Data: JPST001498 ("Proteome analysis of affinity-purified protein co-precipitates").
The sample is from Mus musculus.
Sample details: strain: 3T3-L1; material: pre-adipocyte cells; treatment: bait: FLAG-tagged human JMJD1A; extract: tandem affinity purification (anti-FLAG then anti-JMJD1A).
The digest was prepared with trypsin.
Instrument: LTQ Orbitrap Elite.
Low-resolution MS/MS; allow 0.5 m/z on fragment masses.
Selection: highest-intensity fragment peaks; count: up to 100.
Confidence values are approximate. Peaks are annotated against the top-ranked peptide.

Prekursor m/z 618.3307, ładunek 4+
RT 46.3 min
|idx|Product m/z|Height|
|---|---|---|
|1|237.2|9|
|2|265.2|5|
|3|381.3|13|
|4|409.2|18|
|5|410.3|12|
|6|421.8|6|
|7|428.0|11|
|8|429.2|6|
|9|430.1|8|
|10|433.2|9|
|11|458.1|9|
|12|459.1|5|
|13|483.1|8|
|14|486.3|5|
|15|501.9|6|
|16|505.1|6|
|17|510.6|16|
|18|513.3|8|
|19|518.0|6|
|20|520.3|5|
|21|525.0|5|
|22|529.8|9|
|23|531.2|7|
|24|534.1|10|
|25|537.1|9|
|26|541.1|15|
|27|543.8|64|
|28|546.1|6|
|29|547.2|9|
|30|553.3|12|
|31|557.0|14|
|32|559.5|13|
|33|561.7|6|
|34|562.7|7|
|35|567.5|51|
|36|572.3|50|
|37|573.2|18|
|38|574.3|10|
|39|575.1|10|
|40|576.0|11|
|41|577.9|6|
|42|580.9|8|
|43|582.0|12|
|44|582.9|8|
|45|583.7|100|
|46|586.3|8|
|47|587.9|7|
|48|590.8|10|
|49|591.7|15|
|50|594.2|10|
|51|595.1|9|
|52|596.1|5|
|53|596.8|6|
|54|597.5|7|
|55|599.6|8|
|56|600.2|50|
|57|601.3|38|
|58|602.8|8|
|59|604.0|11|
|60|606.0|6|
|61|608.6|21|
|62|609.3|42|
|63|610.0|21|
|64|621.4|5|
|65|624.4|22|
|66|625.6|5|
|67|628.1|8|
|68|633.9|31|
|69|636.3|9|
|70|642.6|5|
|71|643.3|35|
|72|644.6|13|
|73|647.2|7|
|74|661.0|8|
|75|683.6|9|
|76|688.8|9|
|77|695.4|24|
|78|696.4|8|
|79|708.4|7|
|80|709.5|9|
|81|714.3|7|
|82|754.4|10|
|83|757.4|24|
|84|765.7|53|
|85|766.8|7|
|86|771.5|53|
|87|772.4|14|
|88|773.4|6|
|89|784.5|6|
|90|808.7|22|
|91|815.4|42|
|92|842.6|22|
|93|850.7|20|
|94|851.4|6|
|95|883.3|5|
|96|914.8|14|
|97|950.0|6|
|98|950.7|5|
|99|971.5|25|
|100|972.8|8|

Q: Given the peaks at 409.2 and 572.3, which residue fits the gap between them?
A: gap=163.1; residue=tyrosine (Y); residue mass=163.1

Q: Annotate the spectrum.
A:
m/z 409.2: y3
m/z 458.1: b8++
m/z 543.8: b15+++
m/z 567.5: b16+++
m/z 572.3: y4
m/z 573.2: y4 isotope
m/z 633.9: b18+++
m/z 643.3: y5
m/z 765.7: b14++
m/z 771.5: y6
m/z 772.4: y6 isotope
m/z 815.4: b15++
m/z 850.7: b16++
m/z 914.8: b17++
m/z 950.0: b18++
m/z 971.5: y17++

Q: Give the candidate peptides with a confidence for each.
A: TVEAKQEKVSTTLNVAQAYYAR
How sure: 99%

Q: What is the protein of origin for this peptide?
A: Unconventional myosin-Ib (Myo1b, P46735), residues 328 to 349.

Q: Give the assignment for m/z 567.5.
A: The signal at m/z 567.5 is annotated b16+++: the first 16 residues (TVEAKQEKVSTTLNVA), charge 3+.